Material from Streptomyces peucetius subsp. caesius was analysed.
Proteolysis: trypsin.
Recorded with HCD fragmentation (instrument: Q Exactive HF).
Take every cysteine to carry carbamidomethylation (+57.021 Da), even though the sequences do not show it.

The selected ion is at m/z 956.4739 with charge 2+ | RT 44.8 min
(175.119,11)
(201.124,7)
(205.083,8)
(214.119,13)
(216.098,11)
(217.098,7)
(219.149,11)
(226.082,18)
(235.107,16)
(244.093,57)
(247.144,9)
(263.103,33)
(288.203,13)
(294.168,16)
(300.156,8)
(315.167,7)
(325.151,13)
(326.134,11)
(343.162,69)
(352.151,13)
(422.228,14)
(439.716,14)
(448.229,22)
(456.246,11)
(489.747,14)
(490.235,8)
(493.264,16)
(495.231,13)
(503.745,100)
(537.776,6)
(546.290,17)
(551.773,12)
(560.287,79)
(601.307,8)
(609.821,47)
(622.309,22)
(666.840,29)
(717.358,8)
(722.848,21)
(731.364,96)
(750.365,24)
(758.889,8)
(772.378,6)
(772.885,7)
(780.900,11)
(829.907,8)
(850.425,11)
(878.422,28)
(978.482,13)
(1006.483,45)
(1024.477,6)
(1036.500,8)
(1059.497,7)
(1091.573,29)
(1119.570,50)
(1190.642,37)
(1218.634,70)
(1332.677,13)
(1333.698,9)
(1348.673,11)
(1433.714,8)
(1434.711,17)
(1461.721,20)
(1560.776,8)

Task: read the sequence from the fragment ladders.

The precursor is at m/z 956.4739, its charge is 2+, and its neutral mass is 1910.933 Da.

We read the b series from the N-terminus, starting from a proton (1.007):
b2 294.168: +293.161 = maybe H + R; order not shown
b3 422.228: +128.060 = Q
b4 493.264: +71.036 = A
b5 622.309: +129.045 = E
b6 750.365: +128.056 = Q
b7 878.422: +128.057 = Q
b8 1006.483: +128.061 = Q
b9 1119.570: +113.087 = L/I
b10 1218.634: +99.064 = V
b11 1332.677: +114.043 = N
b12 1461.721: +129.044 = E
b13 1560.776: +99.055 = V
(MH+ - H2O) less the final b ion: 333.15 = maybe F + W; order not shown

The steps fix [293.161 Da]QAEQQQLVNEV[333.15 Da], where a mass stands for residues that they leave open. I and L are not distinguished.

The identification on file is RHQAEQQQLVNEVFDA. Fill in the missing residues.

- RH: calculated 293.160, observed 293.161
- FDA: calculated 333.132, observed 333.15
Whole peptide: calculated 1910.923 Da, measured 1910.933.

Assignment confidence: high, 99%
Fragment ions: 205.083 [y2], 352.151 [y3], 294.168 [b2], 422.228 [b3], 493.264 [b4], 622.309 [b5], 750.365 [b6], 878.422 [b7], 1006.483 [b8], 503.745 [b8^2], 1119.570 [b9], 560.287 [b9^2], 1218.634 [b10], 609.821 [b10^2], 1332.677 [b11], 666.840 [b11^2], 1461.721 [b12], 731.364 [b12^2], 1560.776 [b13], 780.900 [b13^2], 495.231 [b8-NH3^2], 551.773 [b9-NH3^2], 601.307 [b10-NH3^2], 722.848 [b12-NH3^2], 772.378 [b13-NH3^2], 850.425 [a7], 978.482 [a8], 1091.573 [a9], 1190.642 [a10], 214.119 [VN internal], 216.098 [NE-CO internal], 219.149 [VF-CO internal], 226.082 [NE-H2O internal], 235.107 [FD-CO internal], 244.093 [NE internal], 247.144 [VF internal], 263.103 [FD internal], 325.151 [VNE-H2O internal], 343.162 [VNE internal], 456.246 [LVNE internal], 772.885 [b13-NH3^2 iso1]